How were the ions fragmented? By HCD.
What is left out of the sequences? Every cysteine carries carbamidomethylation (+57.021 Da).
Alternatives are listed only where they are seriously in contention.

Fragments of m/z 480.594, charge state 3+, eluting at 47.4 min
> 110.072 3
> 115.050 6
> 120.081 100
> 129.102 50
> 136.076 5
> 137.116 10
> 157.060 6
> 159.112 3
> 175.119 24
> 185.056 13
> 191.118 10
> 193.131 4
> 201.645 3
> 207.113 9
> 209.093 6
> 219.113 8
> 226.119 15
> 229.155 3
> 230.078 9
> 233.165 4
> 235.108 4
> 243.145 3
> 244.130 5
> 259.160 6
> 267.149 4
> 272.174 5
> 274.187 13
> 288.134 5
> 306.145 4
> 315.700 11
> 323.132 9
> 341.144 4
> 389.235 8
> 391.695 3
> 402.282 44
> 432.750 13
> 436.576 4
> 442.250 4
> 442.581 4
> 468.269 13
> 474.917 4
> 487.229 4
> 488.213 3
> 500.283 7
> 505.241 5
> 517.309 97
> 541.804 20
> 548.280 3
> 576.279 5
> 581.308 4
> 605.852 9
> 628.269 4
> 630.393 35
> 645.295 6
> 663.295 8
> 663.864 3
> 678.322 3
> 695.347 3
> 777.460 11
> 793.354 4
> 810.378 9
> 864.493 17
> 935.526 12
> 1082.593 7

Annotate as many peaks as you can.
120.08 [F immonium]; 517.31 [y4]; 402.28 [y3]; 630.39 [y5]; 175.12 [y1]; 541.80 [y9^2+]; 864.49 [y7]; 274.19 [y2]; 468.27 [y8^2+]; 432.75 [y7^2+]; 935.53 [y8]; 777.46 [y6]; 315.70 [y5^2+]; 191.12 [internal FA-CO]; 605.85 [y10^2+]; 207.11 [internal SF-CO]; 230.08 [b2]; 810.38 [b7]; 219.11 [internal FA]; 389.24 [y6^2+]; 500.28 [y4-NH3]; 1082.59 [y9]; 259.16 [y4^2+]; 645.30 [b6-H2O]; 505.24 [b4]; 576.28 [b5]; 244.13 [internal DK]; 288.13 [internal FAS-H2O]; 793.35 [b7-NH3]; 193.13 [y3-NH3^2+]; 487.23 [b4-H2O]; 306.15 [internal FAS]; 442.58 [y11^3+]; 235.11 [internal SF]; 474.92 [parent-NH3^3+]; 341.14 [b3-NH3]; 201.65 [y3^2+]; 548.28 [a5]; 488.21 [b4-NH3]

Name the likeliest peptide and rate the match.
NDKFASFIDKVR
Confidence: 0.99